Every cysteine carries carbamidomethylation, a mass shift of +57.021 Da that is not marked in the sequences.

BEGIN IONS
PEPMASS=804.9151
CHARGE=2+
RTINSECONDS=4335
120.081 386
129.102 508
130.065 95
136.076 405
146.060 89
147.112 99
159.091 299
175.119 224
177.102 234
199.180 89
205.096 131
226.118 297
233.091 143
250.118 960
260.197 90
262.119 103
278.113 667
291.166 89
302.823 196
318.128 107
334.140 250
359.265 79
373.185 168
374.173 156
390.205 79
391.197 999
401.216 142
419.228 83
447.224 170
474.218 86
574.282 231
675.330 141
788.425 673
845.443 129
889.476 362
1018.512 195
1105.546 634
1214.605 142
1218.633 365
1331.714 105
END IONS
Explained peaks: 175.119 -> y1; 390.205 -> y3; 788.425 -> y7; 889.476 -> y8; 1018.512 -> y9; 1105.546 -> y10; 1218.633 -> y11; 1331.714 -> y12; 278.113 -> b2; 391.197 -> b3; 373.185 -> b3-H2O; 374.173 -> b3-NH3; 574.282 -> b5-NH3; 250.118 -> a2; 318.128 -> internal-SET; 136.076 -> immonium Y
Proposed sequence: NYLLSETPSTINTR (prob. 0.99)
Modifications: none; Molecular formula: C69H113N19O25; Monoisotopic mass: 1607.8155 Da; Explained intensity: 61%; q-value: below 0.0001; Precursor neutral mass: 1607.816 Da

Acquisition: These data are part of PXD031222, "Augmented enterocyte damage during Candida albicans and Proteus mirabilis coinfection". The study's record names Candida albicans and Proteus mirabilis HI4320. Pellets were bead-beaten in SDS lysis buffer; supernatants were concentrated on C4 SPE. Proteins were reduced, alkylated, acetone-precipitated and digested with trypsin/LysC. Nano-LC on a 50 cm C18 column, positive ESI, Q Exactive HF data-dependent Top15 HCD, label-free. Sample conditions: strain: HI4320; medium: KBM cell culture medium; treatment: none (unconditioned medium); time: 5 h. Digestion enzyme: trypsin. Mass spectrometer: Q Exactive HF.